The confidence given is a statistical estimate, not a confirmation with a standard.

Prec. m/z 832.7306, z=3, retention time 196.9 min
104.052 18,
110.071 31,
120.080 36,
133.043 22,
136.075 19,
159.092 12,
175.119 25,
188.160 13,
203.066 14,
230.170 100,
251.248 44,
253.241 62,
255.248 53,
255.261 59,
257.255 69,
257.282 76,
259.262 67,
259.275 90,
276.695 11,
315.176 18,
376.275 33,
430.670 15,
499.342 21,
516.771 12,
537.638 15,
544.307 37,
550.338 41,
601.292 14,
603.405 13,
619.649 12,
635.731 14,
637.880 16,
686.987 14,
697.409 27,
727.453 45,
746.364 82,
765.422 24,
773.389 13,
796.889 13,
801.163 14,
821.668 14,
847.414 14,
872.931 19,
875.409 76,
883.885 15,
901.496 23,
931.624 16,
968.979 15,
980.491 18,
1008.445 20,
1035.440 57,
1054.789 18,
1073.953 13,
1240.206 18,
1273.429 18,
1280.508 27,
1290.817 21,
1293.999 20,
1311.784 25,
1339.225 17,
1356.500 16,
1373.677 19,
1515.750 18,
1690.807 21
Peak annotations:
376.275  y1
550.338  y3
697.409  y4
901.496  y6
516.771  y7++
544.307  b2
746.364  b4
875.409  b5
1035.440  b6
847.414  a5
104.052  imm M
120.080  imm F
133.043  imm C(cam)
159.092  imm W
230.170  whole tag
Peptide matches:
1. (+229.16)-WQSDEC(+57.02)MNAIMGFFSSK(+229.16), probability 0.99
Formula: C104[13C]8H168N24[15N]2O32S3
Precursor mass error: +0.4 ppm
Share of listed intensity explained: 32%
Precursor neutral mass: 2495.170 Da

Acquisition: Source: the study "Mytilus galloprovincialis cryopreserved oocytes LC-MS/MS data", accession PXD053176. The sample was taken from Mytilus galloprovincialis. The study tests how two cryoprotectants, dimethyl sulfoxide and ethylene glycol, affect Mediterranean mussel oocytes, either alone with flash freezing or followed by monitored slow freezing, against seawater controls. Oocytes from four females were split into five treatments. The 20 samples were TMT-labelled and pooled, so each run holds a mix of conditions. Experimental condition: material: oocytes; multiplexed conditions: seawater control, DMSO 1.5 M, ethylene glycol 1.5 M, each cryoprotectant with flash freezing or monitored slow freezing; fraction: 8. Protease for the digest: trypsin. Spectra from LTQ Orbitrap Elite.